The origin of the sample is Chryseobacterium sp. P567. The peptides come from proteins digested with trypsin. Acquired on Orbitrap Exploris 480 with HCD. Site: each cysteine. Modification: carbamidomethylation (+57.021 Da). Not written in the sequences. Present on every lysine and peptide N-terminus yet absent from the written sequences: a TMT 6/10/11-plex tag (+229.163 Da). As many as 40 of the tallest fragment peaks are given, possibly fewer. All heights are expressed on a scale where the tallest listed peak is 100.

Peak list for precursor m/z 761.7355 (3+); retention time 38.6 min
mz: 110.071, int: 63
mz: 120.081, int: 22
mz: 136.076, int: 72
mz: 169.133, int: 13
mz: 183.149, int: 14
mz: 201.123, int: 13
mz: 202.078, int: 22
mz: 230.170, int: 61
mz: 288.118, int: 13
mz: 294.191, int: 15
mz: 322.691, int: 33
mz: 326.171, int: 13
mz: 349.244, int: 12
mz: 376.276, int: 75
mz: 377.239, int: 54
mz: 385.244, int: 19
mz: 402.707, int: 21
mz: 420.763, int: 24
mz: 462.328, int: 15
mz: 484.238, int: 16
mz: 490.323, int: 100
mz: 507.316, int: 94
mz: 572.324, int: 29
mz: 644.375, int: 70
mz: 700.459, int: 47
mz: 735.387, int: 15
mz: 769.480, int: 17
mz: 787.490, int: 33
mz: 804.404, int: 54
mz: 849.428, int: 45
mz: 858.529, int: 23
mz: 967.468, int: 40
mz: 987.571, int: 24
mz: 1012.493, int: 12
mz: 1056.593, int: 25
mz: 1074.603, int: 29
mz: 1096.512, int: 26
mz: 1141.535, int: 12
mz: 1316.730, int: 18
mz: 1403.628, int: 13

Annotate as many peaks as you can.
490.32: b2 | 507.32: y2 | 376.28: y1 | 136.08: imm(Y) | 644.38: y3 | 110.07: imm(H) | 230.17: whole tag | 804.40: y4 | 377.24: b1 | 700.46: b4 | 967.47: y5 | 322.69: y3(2+) | 787.49: b5 | 1074.60: b8 | 1096.51: y6 | 1056.59: b8-H2O | 987.57: b7 | 858.53: b6 | 120.08: imm(F) | 402.71: y4(2+) | 1316.73: b10 | 769.48: b5-H2O | 484.24: y5(2+) | 462.33: a2 | 288.12: int. SAE | 201.12: int. IS | 349.24: a1

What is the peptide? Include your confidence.
FIPISAESLEYCHMK - very high